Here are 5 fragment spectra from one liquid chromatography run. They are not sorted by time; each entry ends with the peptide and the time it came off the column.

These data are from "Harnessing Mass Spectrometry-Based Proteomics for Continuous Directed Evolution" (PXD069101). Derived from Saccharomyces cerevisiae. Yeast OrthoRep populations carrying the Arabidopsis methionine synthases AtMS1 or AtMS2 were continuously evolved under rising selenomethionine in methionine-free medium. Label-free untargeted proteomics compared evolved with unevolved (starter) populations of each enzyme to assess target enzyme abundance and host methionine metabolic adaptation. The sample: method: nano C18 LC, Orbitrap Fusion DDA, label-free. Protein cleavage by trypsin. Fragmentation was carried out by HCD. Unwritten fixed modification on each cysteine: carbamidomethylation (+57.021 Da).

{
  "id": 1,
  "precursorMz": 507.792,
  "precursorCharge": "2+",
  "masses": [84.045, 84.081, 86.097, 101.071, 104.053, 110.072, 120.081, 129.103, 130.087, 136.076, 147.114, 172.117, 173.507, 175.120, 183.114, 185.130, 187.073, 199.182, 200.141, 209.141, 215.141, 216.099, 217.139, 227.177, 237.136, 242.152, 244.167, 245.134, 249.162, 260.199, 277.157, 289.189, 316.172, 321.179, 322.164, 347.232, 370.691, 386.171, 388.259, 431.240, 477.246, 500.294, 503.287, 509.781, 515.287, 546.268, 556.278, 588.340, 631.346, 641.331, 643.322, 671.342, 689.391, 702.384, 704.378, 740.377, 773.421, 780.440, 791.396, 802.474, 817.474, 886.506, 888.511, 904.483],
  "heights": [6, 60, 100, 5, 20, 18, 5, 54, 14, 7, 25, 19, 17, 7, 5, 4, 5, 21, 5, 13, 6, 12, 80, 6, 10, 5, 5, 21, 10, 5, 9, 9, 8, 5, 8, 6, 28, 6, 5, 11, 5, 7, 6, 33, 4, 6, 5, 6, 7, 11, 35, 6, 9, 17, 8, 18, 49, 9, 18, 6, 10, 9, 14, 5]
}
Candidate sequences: {"QNLRDQIK": "very likely, 95%"}
Peaks accounted for:
* 84.045 = immonium Q-NH3
* 84.081 = immonium K-NH3
* 86.097 = immonium L/I
* 101.071 = a1
* 129.103 = y1-H2O
* 130.087 = y1-NH3
* 147.114 = y1
* 260.199 = y2
* 388.259 = y3
* 503.287 = y4
Eluted at 10.4 min

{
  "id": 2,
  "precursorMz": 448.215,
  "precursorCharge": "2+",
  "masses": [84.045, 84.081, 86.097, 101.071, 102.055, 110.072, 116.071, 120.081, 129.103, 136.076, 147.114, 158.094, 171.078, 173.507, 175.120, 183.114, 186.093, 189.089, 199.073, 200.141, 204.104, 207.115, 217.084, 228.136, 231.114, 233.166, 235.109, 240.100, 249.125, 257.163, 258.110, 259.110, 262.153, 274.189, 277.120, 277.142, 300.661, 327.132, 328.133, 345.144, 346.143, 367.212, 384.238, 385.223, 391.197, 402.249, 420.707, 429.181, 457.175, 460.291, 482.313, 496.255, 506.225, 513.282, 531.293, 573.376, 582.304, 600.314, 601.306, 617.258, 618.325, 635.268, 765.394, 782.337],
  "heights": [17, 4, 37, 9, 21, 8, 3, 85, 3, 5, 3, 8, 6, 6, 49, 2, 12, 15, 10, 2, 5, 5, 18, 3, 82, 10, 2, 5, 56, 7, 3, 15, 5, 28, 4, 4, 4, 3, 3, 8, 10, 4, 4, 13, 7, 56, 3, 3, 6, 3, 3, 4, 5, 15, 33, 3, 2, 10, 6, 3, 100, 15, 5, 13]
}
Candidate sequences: {"IFEDESR": "near certain, 99%"}
Peaks accounted for:
* 84.045 = immonium E-H2O
* 86.097 = immonium L/I
* 102.055 = immonium E
* 120.081 = immonium F
* 158.094 = y1-NH3
* 175.120 = y1
* 233.166 = a2
* 262.153 = y2
* 391.197 = y3
* 506.225 = y4
* 617.258 = y5-H2O
* 635.268 = y5
* 782.337 = y6
Eluted at 9.2 min

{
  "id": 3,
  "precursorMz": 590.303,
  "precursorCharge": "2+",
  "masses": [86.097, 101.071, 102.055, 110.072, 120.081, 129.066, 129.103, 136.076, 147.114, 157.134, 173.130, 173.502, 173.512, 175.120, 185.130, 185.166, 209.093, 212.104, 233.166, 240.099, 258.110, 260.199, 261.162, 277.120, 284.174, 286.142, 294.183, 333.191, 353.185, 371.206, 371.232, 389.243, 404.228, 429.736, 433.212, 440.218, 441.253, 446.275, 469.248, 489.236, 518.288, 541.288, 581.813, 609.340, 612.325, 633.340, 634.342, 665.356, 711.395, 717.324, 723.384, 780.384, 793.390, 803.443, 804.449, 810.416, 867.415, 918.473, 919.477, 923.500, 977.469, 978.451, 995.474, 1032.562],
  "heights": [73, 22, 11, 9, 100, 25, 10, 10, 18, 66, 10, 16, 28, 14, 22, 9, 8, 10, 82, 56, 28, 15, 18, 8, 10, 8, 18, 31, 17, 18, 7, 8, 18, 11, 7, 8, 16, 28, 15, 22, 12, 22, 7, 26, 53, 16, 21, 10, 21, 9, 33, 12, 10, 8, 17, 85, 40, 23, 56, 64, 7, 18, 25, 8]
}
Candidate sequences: {"ALQSDFEEIK": "near certain, 99%"}
Peaks accounted for:
* 86.097 = immonium L/I
* 101.071 = immonium Q
* 102.055 = immonium E
* 120.081 = immonium F
* 129.103 = y1-H2O
* 147.114 = y1
* 157.134 = a2
* 185.130 = b2
* 260.199 = y2
* 371.232 = y3-H2O
* 389.243 = y3
* 489.236 = y8-H2O++
* 518.288 = y4
* 665.356 = y5
* 780.384 = y6
* 867.415 = y7
* 977.469 = y8-H2O
* 978.451 = y8-NH3
* 995.474 = y8
Eluted at 16.3 min

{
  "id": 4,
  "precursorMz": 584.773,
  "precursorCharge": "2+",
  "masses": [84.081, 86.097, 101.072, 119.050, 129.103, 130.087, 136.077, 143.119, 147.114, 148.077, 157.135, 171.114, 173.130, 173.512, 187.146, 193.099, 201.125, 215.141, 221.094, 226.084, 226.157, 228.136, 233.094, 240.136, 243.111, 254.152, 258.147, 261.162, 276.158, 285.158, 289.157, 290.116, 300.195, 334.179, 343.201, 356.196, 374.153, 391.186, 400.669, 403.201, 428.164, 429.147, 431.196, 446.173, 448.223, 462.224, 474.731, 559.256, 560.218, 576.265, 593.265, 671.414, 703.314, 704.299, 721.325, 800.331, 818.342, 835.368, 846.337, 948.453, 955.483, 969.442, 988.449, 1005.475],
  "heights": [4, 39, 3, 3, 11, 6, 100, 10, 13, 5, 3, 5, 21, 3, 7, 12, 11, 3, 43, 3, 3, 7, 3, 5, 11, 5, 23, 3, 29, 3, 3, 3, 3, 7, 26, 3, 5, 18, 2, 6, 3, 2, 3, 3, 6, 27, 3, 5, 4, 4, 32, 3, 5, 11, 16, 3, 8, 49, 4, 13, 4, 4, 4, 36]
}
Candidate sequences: {"YGLNQMADEK": "near certain, 99%"}
Peaks accounted for:
* 84.081 = immonium K-NH3
* 86.097 = immonium L/I
* 101.072 = immonium Q
* 129.103 = y1-H2O
* 130.087 = y1-NH3
* 136.077 = immonium Y
* 143.119 = int GL-CO
* 147.114 = y1
* 171.114 = int GL
* 193.099 = a2
* 221.094 = b2
* 228.136 = int LN
* 243.111 = int NQ
* 258.147 = y2-H2O
* 276.158 = y2
* 285.158 = int GLN
* 334.179 = b3
* 356.196 = int LNQ
* 374.153 = int NQM
* 391.186 = y3
* 431.196 = b4-NH3
* 446.173 = int QMAD
* 448.223 = b4
* 462.224 = y4
* 474.731 = y8++
* 559.256 = b5-NH3
* 576.265 = p-NH3++
* 593.265 = y5
* 703.314 = y6-H2O
* 704.299 = y6-NH3
* 721.325 = y6
* 818.342 = y7-NH3
* 835.368 = y7
* 948.453 = y8
* 988.449 = y9-NH3
* 1005.475 = y9
Eluted at 12.8 min

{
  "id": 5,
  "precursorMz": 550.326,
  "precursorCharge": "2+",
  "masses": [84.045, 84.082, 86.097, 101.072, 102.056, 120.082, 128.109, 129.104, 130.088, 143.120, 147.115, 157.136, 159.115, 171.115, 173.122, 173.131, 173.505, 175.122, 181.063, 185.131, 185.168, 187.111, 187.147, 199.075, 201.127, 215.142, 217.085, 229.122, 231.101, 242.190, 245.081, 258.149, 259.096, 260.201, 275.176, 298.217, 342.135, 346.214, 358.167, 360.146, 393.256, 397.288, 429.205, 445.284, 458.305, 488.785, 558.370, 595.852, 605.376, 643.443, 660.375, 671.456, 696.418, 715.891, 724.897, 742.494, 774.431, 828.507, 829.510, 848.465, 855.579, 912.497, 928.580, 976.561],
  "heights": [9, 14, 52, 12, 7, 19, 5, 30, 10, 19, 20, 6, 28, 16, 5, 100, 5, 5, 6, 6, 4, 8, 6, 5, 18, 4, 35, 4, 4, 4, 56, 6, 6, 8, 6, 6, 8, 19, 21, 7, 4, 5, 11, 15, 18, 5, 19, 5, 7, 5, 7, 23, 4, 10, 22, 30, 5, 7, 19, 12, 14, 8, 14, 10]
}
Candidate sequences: {"DELALLVAQK": "near certain, 99%"}
Peaks accounted for:
* 84.045 = immonium E-H2O
* 84.082 = immonium K-NH3
* 86.097 = immonium L/I
* 101.072 = immonium Q
* 102.056 = immonium E
* 129.104 = y1-H2O
* 130.088 = y1-NH3
* 147.115 = y1
* 217.085 = a2
* 245.081 = b2
* 258.149 = y2-NH3
* 275.176 = y2
* 298.217 = int LAL
* 346.214 = y3
* 358.167 = b3
* 397.288 = int ALLV
* 429.205 = b4
* 445.284 = y4
* 558.370 = y5
* 671.456 = y6
* 742.494 = y7
* 855.579 = y8
Looks chimeric with: TVEETIKNEFPTLK (3+), giving b2 201.127, y2 260.201, y4 458.305, y5 605.376, y7 848.465, y8 976.561
Eluted at 20.8 min